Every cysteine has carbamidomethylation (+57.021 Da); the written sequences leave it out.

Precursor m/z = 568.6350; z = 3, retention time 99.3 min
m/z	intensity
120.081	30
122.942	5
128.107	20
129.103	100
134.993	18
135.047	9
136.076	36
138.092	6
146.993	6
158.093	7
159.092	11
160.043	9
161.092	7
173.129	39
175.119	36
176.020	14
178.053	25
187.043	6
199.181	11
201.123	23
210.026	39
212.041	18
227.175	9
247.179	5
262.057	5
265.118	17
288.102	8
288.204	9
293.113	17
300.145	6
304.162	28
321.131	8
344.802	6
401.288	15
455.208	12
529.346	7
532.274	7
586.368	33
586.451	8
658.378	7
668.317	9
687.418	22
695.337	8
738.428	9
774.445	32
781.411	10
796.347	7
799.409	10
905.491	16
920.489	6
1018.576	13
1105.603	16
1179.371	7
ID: VTFNHSIMSTGQILR (0.99)
Modifications: none | Theoretical neutral mass: 1702.8825 Da | Mass error: +0.4 ppm | Bond coverage: 11 of 14 | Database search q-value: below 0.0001 | Source protein: Uncharacterized protein (LtaPh_2413500, A0A640KIU1) | Residues: 460-474 | Protein's organism: Leishmania tarentolae | Residues whose order the peaks leave open: V1-T2, F3-H5
Annotation: [(120.081, "immonium F"), (158.093, "y1-NH3+"), (173.129, "a2+"), (175.119, "y1+"), (201.123, "b2+"), (288.204, "y2+"), (401.288, "y3+"), (529.346, "y4+"), (586.368, "y5+"), (668.317, "b6-H2O+"), (687.418, "y6+"), (774.445, "y7+"), (799.409, "b7+"), (905.491, "y8+"), (1018.576, "y9+"), (1105.603, "y10+")]

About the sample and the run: Organisms in this study: Leishmania tarentolae and Trypanosoma cruzi cruzi. The digest was prepared with trypsin. Precursors were fragmented using HCD; instrument: Q Exactive.